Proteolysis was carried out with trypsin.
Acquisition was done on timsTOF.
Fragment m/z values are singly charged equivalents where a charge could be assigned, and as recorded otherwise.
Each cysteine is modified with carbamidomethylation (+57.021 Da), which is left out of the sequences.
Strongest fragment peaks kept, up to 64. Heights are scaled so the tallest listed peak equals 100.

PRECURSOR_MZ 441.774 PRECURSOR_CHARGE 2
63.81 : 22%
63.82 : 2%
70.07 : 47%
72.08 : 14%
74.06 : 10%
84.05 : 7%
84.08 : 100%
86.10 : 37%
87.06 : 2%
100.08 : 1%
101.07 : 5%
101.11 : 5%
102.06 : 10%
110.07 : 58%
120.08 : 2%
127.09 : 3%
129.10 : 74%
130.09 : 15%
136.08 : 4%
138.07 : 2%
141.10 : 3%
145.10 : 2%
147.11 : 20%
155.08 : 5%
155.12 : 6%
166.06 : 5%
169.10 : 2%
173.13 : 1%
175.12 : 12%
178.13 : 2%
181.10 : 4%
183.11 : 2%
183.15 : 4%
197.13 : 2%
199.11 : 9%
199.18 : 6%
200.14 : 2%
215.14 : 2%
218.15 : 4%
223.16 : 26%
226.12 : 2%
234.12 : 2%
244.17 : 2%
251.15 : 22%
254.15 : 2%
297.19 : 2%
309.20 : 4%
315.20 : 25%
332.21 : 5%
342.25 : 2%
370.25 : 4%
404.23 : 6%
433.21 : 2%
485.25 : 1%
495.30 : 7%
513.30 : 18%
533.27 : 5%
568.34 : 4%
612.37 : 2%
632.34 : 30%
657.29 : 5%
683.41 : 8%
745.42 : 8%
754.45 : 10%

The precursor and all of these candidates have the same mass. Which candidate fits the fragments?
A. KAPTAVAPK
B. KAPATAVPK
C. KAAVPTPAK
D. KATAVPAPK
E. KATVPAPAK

KAAVPTPAK, labeled C. Matched b and y ions: 8 for A, 6 for B, 10 for C, 7 for D and 7 for E.

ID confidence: confident
Ion assignments:
ion	m/z
imm P	70.07
imm V	72.08
imm T	74.06
imm K-NH3	84.08
a1	101.11
y1-H2O	129.10
y1-NH3	130.09
y1	147.11
b2-NH3	183.11
b2	200.14
y2	218.15
b3-NH3	254.15
y3-H2O	297.19
y3	315.20
a4	342.25
b4	370.25
y5-H2O	495.30
y5	513.30
b6	568.34
y6	612.37
y7	683.41
y8	754.45